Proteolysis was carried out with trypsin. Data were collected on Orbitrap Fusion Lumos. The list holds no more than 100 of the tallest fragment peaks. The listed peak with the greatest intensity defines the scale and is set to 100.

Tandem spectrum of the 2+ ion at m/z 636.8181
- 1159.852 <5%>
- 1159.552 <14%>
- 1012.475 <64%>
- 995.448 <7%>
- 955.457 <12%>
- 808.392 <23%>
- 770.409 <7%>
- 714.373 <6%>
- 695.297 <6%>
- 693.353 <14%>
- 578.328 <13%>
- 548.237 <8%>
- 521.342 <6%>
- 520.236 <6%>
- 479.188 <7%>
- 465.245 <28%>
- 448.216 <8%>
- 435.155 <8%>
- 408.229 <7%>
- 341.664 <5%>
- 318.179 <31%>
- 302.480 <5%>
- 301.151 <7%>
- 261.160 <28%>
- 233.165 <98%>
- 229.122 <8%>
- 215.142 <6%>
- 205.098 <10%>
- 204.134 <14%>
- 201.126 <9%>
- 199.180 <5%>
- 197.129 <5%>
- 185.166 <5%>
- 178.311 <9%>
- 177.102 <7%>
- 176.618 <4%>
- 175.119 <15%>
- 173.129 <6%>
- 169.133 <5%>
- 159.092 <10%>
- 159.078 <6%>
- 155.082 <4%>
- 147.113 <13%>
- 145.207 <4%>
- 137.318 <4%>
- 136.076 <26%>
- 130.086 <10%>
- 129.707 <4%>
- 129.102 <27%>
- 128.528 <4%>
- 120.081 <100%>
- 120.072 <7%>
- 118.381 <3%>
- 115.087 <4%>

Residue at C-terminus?
Residue: lysine (K).

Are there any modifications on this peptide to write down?
No, none to report.

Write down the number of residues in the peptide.
A total of 11 residues.

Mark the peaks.
- 147.113: y1 +K
- 204.134: y2 +G
- 578.328: y5 +IFN
- 693.353: y6 +D
- 1012.475: y9 +GFD
- 1159.552: y10 +F
- 261.160: b2 +LF
- 318.179: b3 +G
- 465.245: b4 +F
- 695.297: b6 +DD
- 808.392: b7 +I
- 955.457: b8 +F
- 129.102: y1-H2O
- 130.086: y1-NH3
- 301.151: y3-NH3
- 448.216: y4-NH3
- 995.448: y9-NH3
- 233.165: a2
- 177.102: FG-CO internal
- 205.098: FG internal
- 435.155: GFDD internal
- 120.081: immonium F

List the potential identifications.
LFGFDDIFNGK - 99%

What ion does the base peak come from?
m/z 120.081 is labelled immonium F, which refers to the immonium ion of phenylalanine.